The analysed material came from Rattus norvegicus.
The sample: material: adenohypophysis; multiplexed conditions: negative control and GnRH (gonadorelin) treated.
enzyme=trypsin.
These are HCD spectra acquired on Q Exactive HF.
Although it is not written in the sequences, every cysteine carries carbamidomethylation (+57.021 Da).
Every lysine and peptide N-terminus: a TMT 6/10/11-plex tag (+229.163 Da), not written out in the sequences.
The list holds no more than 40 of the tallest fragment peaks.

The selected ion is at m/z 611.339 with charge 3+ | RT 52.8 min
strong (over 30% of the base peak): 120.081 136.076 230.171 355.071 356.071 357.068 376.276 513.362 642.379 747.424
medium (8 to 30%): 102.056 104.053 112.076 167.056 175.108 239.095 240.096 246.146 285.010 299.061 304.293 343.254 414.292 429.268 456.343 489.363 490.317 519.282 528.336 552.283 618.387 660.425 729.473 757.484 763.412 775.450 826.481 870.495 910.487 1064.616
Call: FLQEYFDGNLK
Confidence in the match: almost certain, 98%
Modifications: only the fixed ones; Calculated monoisotopic mass: 1830.9922 Da; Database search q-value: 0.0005; Protein: Protein disulfide-isomerase A3 (Pdia3, P11598); Precursor neutral mass: 1830.995 Da; Residues the ladder does not order: F1-L2, G8-N9
What each peak is: immonium E = 102.056, immonium F = 120.081, immonium Y = 136.076, whole tag = 230.171, y1 = 376.276, y2 = 489.363, b2 = 490.317, b3 = 618.387, y4 = 660.425, b4 = 747.424, y5 = 775.450, b5 = 910.487